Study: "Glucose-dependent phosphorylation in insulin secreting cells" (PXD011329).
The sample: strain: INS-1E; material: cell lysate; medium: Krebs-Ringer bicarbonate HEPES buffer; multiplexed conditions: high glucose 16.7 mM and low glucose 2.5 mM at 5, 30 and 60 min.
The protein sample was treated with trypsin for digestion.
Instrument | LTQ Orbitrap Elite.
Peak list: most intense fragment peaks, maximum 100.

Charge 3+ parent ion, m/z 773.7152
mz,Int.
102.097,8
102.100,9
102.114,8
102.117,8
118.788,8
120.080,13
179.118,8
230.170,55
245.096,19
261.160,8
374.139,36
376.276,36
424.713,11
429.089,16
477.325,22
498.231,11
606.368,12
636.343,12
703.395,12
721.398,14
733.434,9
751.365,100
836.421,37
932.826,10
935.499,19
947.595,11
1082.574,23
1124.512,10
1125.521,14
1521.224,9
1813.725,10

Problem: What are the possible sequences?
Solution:
1) (+229.16)-FMQDPM(+15.99)EIFVDDETK(+229.16) (0.99)

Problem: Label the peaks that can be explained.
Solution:
- imm(F), 120.080
- intact tag, 230.170
- int(PM(+15.99)), 245.096
- int(IF), 261.160
- int(PM(+15.99)E), 374.139
- y1, 376.276
- y2, 477.325
- y3, 606.368
- b3, 636.343
- y4-H2O, 703.395
- y4, 721.398
- b4, 751.365
- y5, 836.421
- y6, 935.499
- y7, 1082.574
- b7, 1124.512
- b7 isotope, 1125.521